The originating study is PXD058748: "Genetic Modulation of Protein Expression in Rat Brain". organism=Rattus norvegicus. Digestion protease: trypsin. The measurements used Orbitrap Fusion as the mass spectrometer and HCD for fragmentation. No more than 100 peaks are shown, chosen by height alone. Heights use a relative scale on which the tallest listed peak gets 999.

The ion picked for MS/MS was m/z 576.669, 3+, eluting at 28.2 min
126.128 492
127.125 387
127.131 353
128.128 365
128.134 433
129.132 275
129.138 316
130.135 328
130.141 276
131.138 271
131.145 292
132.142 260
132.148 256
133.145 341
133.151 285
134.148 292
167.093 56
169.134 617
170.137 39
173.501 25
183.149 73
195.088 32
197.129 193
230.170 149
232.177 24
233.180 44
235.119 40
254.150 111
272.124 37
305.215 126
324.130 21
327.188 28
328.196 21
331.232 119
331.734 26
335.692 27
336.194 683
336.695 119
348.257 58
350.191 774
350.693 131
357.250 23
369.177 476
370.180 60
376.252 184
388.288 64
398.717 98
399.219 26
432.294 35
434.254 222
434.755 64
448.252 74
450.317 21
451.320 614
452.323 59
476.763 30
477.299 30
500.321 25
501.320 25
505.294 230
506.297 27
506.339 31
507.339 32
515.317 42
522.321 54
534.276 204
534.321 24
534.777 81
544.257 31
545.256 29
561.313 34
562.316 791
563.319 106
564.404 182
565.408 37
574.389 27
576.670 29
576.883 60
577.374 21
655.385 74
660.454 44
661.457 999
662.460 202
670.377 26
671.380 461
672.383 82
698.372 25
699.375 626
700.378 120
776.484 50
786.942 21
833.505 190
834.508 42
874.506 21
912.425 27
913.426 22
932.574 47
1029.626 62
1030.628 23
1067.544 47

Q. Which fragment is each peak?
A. y1+ +K[+304.2071] (451.32); y2+ +L (564.40); y3+ +P (661.46); y3++ (331.23); y4+ +D (776.48); y5+ +G (833.51); y6+ +V (932.57); y7+ +P (1029.63); y7++ (515.32); b1+ +[+304.2071]-A (376.25); b2+ +E (505.29); b3+ +G (562.32); b4+ +H (699.38); b4++ (350.19); b5++ +P (398.72); b6++ +V (448.25); b7++ +G (476.76); b8+ +D (1067.54); b8++ (534.28); a1+ (348.26); a2+ (477.30); a3+ (534.32); a4+ (671.38); p+++ (576.67); internal GH-CO (167.09); internal PV-CO (169.13); internal GH (195.09); internal PV (197.13); internal HP (235.12); internal PVG (254.15); internal VGD (272.12); internal EGH (324.13); internal PVGD (369.18); whole tag (305.22); reporter ion (126.13); reporter ion (127.13); reporter ion (127.13); reporter ion (128.13); reporter ion (128.13); reporter ion (129.13); reporter ion (129.14); reporter ion (130.14); reporter ion (130.14); reporter ion (131.14); reporter ion (131.15); reporter ion (132.14); reporter ion (132.15); reporter ion (133.15); reporter ion (133.15); reporter ion (134.15); internal PV-CO isotope (170.14); y3++ isotope (331.73); b4++ isotope (350.69); internal PVGD isotope (370.18); b5++ isotope (399.22); y1+ isotope (452.32); b2+ isotope (506.30); b8++ isotope (534.78); b3+ isotope (563.32); y2+ isotope (565.41); y3+ isotope (662.46); a4+ isotope (672.38); b4+ isotope (700.38); y5+ isotope (834.51); y7+ isotope (1030.63)

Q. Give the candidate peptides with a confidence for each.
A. [+304.2071]-AEGHPVGDPLK[+304.2071]
P(correct): 0.99

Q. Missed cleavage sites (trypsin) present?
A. No site was missed.

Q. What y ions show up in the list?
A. y1, y2, y3, y4, y5, y6 and y7.